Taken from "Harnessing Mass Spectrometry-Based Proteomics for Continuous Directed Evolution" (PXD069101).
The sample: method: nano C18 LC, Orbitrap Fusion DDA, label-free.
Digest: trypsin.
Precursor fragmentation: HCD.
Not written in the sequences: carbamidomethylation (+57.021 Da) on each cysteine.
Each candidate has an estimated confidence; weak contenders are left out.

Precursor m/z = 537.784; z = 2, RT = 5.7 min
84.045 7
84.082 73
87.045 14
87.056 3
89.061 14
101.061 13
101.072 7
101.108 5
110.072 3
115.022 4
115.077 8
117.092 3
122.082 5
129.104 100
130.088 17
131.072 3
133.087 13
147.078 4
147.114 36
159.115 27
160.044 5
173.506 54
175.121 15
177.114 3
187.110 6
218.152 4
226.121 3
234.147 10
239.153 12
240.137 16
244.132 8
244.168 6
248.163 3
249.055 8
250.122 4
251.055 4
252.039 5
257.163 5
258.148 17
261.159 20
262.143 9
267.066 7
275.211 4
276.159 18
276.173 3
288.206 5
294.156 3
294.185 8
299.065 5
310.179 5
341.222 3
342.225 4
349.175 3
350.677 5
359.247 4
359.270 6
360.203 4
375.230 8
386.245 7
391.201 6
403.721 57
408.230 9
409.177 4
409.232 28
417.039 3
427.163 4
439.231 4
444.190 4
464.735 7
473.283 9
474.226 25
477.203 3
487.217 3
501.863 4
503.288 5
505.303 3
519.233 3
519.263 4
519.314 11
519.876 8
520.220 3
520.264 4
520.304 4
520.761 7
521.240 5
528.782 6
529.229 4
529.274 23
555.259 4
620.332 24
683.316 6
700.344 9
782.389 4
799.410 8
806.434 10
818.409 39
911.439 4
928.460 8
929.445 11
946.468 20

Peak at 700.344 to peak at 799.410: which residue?
A gap of 99.066 fits valine (V), residue mass 99.068.

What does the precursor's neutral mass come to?
1073.553 Da, which is the difference m/z − 1.00728 multiplied by 2.

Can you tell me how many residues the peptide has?
Its length is 9 residues.

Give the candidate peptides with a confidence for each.
KQSNNQVEK
Conf.: 99%

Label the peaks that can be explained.
84.045,imm E-18
84.082,imm K-17
87.056,imm N
101.072,imm Q
101.108,a1
129.104,y1-18
130.088,y1-17
147.114,y1
239.153,b2-18
240.137,b2-17
257.163,b2
258.148,y2-18
276.159,y2
350.677,b6^2
375.230,y3
391.201,b7-18^2
444.190,int(QSNN)
464.735,b8^2
503.288,y4
528.782,parent-18^2
529.274,parent-17^2
555.259,b5-17
683.316,b6-17
700.344,b6
782.389,b7-17
799.410,b7
818.409,y7
911.439,b8-17
928.460,b8
929.445,y8-17
946.468,y8

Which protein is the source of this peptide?
Protein transport protein SSS1 (SSS1, P35179), residues 12 to 20.

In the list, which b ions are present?
b2, b6, b7 and b8.

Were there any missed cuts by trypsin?
missed=1; after K1.